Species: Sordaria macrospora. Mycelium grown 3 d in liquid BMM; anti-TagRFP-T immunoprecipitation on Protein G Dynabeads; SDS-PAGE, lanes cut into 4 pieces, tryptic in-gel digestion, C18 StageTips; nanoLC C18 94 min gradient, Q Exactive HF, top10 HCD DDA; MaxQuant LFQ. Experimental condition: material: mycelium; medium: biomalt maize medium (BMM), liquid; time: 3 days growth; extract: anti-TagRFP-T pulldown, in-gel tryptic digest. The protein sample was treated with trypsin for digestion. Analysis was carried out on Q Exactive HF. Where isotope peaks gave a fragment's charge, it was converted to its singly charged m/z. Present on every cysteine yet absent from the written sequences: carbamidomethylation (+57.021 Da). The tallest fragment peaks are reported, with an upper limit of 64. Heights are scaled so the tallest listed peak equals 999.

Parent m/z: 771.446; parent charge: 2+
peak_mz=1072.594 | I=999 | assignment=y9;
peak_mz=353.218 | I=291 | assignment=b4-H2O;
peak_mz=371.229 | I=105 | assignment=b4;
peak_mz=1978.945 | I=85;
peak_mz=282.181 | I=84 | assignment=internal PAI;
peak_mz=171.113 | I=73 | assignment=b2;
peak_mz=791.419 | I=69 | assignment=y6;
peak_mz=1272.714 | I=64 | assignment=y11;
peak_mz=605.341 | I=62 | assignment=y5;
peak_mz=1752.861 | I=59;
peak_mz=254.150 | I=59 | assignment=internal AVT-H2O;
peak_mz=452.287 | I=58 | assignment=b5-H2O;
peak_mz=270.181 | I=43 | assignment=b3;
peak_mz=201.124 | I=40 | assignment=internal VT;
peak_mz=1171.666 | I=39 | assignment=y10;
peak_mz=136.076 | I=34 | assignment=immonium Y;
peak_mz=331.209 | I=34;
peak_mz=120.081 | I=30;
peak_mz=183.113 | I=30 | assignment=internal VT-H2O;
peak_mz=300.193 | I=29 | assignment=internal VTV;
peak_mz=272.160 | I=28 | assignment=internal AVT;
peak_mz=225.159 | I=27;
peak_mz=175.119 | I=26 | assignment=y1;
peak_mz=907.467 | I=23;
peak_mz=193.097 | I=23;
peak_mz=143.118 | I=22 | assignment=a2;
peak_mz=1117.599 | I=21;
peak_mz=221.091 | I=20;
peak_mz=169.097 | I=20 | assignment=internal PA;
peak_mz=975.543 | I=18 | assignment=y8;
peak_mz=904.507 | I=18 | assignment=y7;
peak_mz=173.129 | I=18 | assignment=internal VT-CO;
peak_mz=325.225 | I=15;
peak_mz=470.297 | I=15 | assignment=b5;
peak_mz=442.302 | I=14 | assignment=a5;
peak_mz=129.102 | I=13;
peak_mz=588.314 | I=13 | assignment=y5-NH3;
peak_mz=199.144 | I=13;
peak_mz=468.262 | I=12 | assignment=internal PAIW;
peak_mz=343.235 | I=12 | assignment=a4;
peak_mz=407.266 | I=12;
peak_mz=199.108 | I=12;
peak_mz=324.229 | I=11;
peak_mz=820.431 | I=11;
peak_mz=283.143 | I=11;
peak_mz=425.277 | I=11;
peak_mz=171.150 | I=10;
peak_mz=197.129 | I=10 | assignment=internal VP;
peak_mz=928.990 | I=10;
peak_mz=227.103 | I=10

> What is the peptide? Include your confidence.
VAVTVPAIWPVYAR, probability 99%

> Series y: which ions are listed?
y1, y5, y6, y7, y8, y9, y10 and y11.